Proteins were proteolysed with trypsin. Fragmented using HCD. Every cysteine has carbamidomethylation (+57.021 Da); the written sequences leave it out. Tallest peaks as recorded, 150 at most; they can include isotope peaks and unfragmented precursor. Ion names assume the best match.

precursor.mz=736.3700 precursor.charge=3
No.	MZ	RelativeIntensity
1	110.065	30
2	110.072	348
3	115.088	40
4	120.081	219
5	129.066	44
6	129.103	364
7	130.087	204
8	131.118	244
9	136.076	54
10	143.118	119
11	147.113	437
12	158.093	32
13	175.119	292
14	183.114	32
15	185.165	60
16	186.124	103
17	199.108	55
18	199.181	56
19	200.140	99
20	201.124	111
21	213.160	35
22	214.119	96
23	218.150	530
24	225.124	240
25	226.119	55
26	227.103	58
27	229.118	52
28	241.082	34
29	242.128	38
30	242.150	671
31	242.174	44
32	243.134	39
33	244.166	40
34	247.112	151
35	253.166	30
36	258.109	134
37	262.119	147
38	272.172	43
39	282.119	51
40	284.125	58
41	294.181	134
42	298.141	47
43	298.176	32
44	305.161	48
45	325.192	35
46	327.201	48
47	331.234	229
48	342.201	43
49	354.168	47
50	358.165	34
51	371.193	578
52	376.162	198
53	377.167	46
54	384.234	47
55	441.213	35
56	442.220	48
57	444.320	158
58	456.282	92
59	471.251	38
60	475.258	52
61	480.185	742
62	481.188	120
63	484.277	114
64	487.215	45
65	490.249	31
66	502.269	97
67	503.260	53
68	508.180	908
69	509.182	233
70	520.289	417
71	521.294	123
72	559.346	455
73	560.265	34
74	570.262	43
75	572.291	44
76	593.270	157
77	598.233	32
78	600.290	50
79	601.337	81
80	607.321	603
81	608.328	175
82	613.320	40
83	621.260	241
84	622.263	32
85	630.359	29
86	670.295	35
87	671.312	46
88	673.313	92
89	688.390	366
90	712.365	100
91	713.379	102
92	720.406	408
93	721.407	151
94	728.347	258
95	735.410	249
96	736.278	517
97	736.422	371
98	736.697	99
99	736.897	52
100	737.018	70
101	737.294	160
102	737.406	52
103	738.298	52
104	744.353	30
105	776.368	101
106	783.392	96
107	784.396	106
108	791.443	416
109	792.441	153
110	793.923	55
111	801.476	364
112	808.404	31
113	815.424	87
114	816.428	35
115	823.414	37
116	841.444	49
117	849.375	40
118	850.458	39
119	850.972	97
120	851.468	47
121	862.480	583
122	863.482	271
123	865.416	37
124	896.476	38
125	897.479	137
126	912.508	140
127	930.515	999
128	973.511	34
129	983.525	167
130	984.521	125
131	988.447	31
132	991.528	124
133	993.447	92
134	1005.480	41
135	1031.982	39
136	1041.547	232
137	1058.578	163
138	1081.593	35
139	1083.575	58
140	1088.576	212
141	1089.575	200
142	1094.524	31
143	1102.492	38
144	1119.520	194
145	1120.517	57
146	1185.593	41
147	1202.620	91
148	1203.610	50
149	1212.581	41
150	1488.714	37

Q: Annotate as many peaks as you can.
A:
175.119: y1
520.289: y4
607.321: y5
720.406: y6
791.443: y7
862.480: y8
991.528: y9
1088.576: y10
1202.620: y11
793.923: y14^2
850.458: y15^2
508.180: b5
621.260: b6
849.375: b8
1005.480: b9
1119.520: b10
560.265: b10^2
673.313: b12^2
744.353: b14^2
158.093: y1-17
305.161: y2-17
503.260: y4-17
973.511: y9-18
1185.593: y11-17
988.447: b9-17
1102.492: b10-17
480.185: a5
593.270: a6
282.119: internal-SGH
298.141: internal-PEA
298.176: internal-LSP
342.201: internal-LDL
384.234: internal-LRN
110.072: immonium H
120.081: immonium F
481.188: a5 iso1
509.182: b5 iso1
521.294: y4 iso1
608.328: y5 iso1
622.263: b6 iso1
721.407: y6 iso1
792.441: y7 iso1
863.482: y8 iso1
1089.575: y10 iso1
1120.517: b10 iso1

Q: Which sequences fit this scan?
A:
1. [-17.0265]-QDSGHLDLRNPEAALSPTFR (confidence 99%)

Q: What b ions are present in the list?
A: b5, b6, b8, b9, b10, b12 and b14.

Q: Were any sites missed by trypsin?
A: 1 in total, after R9.

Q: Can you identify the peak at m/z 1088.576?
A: m/z 1088.576, ion y10, the last 10 residues (PEAALSPTFR), charge 1+.